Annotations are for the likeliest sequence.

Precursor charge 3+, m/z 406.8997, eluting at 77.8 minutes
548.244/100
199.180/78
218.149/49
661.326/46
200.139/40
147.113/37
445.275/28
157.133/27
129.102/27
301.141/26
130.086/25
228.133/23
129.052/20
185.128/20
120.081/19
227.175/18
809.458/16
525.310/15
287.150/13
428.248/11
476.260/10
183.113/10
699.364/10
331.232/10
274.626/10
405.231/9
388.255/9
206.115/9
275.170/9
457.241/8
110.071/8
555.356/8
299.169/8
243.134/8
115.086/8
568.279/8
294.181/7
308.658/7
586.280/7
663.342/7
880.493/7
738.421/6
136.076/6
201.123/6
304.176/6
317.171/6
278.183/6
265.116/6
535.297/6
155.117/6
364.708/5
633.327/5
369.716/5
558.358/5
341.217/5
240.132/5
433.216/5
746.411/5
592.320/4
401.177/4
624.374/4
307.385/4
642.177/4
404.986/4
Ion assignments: 120.081 = imm F; 129.102 = y(1)-H2O; 130.086 = y(1)-NH3; 147.113 = y(1); 157.133 = internal IA-CO; 185.128 = internal IA; 200.139 = y(2)-H2O; 201.123 = y(2)-NH3; 218.149 = y(2); 228.133 = internal IN; 274.626 = b(4)^2+; 287.150 = b(2)-NH3; 299.169 = internal NIA; 304.176 = b(2); 331.232 = y(3); 341.217 = internal LIN; 401.177 = internal RED; 428.248 = y(4)-NH3; 433.216 = b(3); 445.275 = y(4); 548.244 = b(4); 558.358 = y(5); 661.326 = b(5)
Peptide candidates:
* FREDLINIAK (very strong, 99%)
Elemental formula: C55H91N15O16; Calculated monoisotopic mass: 1217.6768 Da; Precursor error: +0.4 ppm; Intensity explained: 56%; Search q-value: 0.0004; From protein: CCT-beta (DASC09_006810, A0AAV5QFC1); Position in protein: 148-157
Likely interfering peptide: LLLAANVHLGAK (3+, m/z 407.26): 227.175 = b(2); 275.170 = y(3); 388.255 = y(4); 525.310 = y(5); 738.421 = y(7); 809.458 = y(8); 880.493 = y(9)

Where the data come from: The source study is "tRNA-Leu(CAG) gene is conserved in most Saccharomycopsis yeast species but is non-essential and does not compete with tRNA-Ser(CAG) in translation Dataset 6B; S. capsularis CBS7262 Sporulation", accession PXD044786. Source organism: Saccharomycopsis capsularis. The study asks whether the tRNA-Leu(CAG) gene retained in Saccharomycopsis yeasts is used in translation, which would give Leu at CUG codons instead of the usual Ser. This dataset holds proteomes of sporulating Saccharomycopsis capsularis strain CBS7262 cells, analysed as fractionated peptides or whole cell lysate, to check the amino acid decoded at CUG sites. Enzyme used for proteolysis: trypsin. MS instrument: Q Exactive | fragmentation: HCD.